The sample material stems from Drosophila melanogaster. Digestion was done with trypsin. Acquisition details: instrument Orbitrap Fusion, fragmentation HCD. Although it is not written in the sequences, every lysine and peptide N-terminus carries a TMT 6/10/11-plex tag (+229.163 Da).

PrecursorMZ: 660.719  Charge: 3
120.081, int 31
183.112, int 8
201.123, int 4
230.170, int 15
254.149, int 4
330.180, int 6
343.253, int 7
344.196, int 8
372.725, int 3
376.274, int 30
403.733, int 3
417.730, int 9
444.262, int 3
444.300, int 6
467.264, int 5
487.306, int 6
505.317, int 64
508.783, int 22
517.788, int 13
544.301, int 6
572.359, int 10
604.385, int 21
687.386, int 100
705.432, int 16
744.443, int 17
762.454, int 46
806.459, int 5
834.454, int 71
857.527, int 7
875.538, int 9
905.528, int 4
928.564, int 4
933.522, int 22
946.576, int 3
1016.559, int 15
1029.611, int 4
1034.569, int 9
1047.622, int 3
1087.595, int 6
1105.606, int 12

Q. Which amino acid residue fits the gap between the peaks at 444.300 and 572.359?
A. Observed 128.059, residue mass 128.059, matched to glutamine (Q).

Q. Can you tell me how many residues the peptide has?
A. A total of 14 residues.

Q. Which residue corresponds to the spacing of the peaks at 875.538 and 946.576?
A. A residue mass of 71.037, that of alanine (A), matches the observed gap of 71.038.

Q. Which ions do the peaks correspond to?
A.
120.081  immonium F
183.112  internal VT-H2O
201.123  internal VT
230.170  cleaved tag
343.253  b1
372.725  y5-H2O(2+)
376.274  y1
444.300  b2
487.306  y2-H2O
505.317  y2
572.359  b3
604.385  y3
687.386  b4
705.432  y4
744.443  y5-H2O
762.454  y5
806.459  a5
834.454  b5
857.527  y6-H2O
875.538  y6
905.528  a6
928.564  y7-H2O
933.522  b6
946.576  y7
1016.559  b7-H2O
1029.611  y8-H2O
1034.569  b7
1047.622  y8
1087.595  b8-H2O
1105.606  b8

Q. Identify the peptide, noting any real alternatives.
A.
1) ITQDFVTALGTVEK (prob. 0.99)